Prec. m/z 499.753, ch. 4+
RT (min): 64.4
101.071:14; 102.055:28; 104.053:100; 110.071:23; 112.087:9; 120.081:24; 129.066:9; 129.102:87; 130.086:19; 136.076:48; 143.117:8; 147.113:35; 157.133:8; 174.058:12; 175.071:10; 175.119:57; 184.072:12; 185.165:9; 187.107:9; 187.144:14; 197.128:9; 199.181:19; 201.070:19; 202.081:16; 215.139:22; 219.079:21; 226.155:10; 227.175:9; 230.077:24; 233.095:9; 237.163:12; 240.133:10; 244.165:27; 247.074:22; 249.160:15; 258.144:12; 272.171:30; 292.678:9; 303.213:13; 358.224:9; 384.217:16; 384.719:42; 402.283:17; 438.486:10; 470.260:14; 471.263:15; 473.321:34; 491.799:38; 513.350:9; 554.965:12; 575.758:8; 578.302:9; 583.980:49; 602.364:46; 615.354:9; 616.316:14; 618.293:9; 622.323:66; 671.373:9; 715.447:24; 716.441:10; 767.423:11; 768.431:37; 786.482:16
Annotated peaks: immonium M 104.053, y16+++ 622.323, y1 175.119, y15+++ 583.980, immonium Y 136.076, y5 602.364, y4 473.321, immonium E 102.055, y6 715.447, b2 247.074, a2 219.079, y3 402.283, y7 786.482, immonium Q 101.071, y2 303.213, y4++ 237.163, y14+++ 554.965, immonium R-NH3 112.087, y6++ 358.224, y5-H2O++ 292.678
Match: MDSGYRKDQEALEAVKR
Confidence: 99%
Chemical formula: C83H138N26O29S

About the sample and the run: The sample under study is from Homo sapiens. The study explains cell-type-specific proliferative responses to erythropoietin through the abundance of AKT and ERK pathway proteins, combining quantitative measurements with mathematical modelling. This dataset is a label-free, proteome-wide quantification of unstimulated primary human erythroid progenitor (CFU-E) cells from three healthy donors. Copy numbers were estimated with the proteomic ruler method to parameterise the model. Sample conditions: strain: primary erythroid progenitor (CFU-E) cells; material: whole cell lysate; clinical group: healthy donor; treatment: unstimulated, growth factor deprived; method: label-free LC-MS/MS, Q Exactive. The protease used was trypsin. Which fragmentation method? HCD.